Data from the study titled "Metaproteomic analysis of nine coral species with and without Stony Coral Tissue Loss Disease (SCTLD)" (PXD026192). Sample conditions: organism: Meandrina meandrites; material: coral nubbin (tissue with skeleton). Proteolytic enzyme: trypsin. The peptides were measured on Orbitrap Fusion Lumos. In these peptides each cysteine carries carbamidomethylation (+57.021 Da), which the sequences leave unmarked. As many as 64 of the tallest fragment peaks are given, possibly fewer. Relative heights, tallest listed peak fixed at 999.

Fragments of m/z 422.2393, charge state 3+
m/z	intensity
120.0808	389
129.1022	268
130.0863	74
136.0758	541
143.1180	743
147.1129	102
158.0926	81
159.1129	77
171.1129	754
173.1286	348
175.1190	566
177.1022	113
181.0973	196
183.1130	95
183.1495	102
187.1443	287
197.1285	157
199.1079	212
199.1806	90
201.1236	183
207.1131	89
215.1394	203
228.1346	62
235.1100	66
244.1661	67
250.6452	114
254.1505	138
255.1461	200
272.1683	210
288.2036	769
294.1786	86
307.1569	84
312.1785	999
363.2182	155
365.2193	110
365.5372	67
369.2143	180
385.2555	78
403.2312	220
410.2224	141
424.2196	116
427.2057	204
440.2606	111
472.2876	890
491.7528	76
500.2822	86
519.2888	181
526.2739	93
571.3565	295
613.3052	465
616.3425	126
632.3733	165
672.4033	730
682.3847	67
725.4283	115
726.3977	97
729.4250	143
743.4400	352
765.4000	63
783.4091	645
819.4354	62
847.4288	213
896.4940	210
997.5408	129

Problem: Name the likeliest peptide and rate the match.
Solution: VAPTIGISVDHR
Assignment confidence: 0.99

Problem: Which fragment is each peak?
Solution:
  143.12 a2+
  158.09 y1-NH3+
  171.11 b2+
  175.12 y1+
  307.16 y5++
  312.18 y2+
  365.54 y10+++
  369.21 b4+
  427.21 y3+
  526.27 y4+
  613.31 y5+
  765.40 y7-H2O+
  783.41 y7+
  896.49 y8+
  997.54 y9+